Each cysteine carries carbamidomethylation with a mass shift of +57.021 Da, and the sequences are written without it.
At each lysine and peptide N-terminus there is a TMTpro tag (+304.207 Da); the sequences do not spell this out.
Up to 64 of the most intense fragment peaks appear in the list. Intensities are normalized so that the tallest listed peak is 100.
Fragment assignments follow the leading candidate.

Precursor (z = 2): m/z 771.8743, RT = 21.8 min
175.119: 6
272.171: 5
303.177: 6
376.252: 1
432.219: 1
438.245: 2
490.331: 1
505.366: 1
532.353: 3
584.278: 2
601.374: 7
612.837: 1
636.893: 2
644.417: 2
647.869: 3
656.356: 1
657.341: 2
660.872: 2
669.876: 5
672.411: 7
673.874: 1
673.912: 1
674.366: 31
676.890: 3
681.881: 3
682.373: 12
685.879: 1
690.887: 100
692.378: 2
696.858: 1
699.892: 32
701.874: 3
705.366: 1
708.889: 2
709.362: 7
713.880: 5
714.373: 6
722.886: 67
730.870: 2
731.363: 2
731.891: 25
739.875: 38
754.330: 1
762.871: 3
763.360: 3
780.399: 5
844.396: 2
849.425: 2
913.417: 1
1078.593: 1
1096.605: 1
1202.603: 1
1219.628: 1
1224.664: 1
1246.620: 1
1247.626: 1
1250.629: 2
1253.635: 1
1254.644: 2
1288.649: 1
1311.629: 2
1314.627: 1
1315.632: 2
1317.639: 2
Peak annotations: {"y1": 175.119, "y3": 303.177, "b1": 376.252, "y4": 432.219, "b2": 532.353, "b3-H3PO4": 601.374, "b4-H3PO4": 672.411, "y7-CH4SO": 709.362, "prec-H3PO4++": 722.886, "prec-CH4SO++": 739.875, "prec-H2O++": 762.871, "prec-NH3++": 763.360, "y8-CH4SO": 780.399, "y8": 844.396, "b5-H2O": 849.425, "y9-H3PO4": 913.417}
Candidate peptides: {"ARS(+79.97)APPM(+15.99)EGAR": "99%"}
PTMs: phosphorylation on S3 and oxidation on M7; Formula: C54[13C]7H105N18[15N]2O22PS; Calculated mass: 1541.7346 Da; Precursor mass error: -0.4 ppm; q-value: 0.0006; Observed mass: 1541.734 Da; Stretches of unproven order: A4-M7, G9-A10

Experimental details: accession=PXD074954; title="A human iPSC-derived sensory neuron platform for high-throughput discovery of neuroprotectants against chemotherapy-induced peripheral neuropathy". The specimen is from Homo sapiens. Sample details: run type: fraction series; extract: Fe-NTA phosphopeptide enrichment; fraction: 9. Proteins were subjected to digestion with trypsin. MS2 spectra: HCD, acquired on Orbitrap Ascend.